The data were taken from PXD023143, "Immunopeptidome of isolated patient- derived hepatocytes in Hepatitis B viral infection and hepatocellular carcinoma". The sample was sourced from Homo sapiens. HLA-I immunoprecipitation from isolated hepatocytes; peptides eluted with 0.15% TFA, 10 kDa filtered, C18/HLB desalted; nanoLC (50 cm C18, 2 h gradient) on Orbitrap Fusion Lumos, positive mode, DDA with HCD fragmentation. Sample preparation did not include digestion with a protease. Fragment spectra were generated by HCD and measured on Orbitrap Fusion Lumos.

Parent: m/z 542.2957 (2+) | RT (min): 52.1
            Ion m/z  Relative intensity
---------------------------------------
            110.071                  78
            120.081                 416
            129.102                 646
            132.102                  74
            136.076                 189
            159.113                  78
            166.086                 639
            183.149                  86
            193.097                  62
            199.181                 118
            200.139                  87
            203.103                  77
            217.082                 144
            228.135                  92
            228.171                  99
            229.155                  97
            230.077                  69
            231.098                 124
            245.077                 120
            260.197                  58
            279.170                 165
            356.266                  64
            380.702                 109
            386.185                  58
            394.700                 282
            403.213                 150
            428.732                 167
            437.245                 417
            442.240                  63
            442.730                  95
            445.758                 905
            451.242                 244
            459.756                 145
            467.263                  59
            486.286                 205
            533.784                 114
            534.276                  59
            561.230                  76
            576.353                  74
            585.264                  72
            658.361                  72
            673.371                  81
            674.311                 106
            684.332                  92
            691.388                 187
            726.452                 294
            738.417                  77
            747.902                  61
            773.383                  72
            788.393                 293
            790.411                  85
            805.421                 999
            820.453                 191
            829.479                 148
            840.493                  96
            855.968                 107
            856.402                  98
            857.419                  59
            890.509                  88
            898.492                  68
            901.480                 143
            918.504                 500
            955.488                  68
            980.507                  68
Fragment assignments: 805.421: b7, 166.086: y1, 918.504: b8, 120.081: imm. F, 788.393: b7-NH3, 394.700: b7-NH3++, 451.242: b8-NH3++, 136.076: imm. Y, 279.170: y2, 403.213: b7++, 459.756: b8++, 901.480: b8-NH3, 533.784: prec-NH3++, 228.171: b2, 228.135: int(NL), 890.509: a8, 200.139: int(NL-CO), 673.371: b6-H2O, 576.353: b5, 230.077: int(DN), 955.488: y8, 356.266: b3
Match: KVKGYDNLF
How sure: high, 99%
Other possibilities: none
Modifications: none | Theoretical neutral mass: 1082.5760 Da | Explained intensity: 46% | Bond coverage: 6 of 8 | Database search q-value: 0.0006 | Organism: Homo sapiens | Residues the ladder does not order: G4-Y5, D6-N7